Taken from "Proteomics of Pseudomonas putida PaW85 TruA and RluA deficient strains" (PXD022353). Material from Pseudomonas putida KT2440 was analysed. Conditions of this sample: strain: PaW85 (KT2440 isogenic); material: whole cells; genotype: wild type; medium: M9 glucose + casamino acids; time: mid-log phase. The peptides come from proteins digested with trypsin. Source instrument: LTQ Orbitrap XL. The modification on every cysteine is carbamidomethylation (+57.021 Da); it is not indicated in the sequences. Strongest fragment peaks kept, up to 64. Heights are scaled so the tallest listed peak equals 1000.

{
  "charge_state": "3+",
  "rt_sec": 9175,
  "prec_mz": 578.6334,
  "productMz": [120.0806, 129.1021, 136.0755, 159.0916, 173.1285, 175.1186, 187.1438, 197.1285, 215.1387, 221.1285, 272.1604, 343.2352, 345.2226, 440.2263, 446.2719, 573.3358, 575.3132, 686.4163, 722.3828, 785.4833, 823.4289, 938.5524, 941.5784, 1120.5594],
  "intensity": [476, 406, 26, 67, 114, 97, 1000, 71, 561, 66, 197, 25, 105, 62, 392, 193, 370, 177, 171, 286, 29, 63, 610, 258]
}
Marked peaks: 175.1186 [y1 +R], 345.2226 [y3 +GI], 446.2719 [y4 +T], 575.3132 [y5 +E], 722.3828 [y6 +F], 823.4289 [y7 +T], 1120.5594 [y10 +PAE], 215.1387 [a2], 272.1604 [a3], 120.0806 [immonium F], 159.0916 [immonium W]
Plausible peptides:
  ELGWKPAETFETGIR 99%
Mods: none; Calculated mass: 1732.8784 Da; Precursor error: -0.0 ppm; Share of listed intensity explained: 47%; Backbone bonds with an ion: 7 of 14; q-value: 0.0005; Protein match: dTDP-glucose 4,6-dehydratase (rffG, Q88LZ1); Residues the ladder does not order: E1-K5, P6-E8, G13-I14
Apparently also in the isolation window: TIGVVLGALGQK (2+, m/z 578.36): 573.3358 [y6], 686.4163 [y7], 785.4833 [y8], 941.5784 [y10]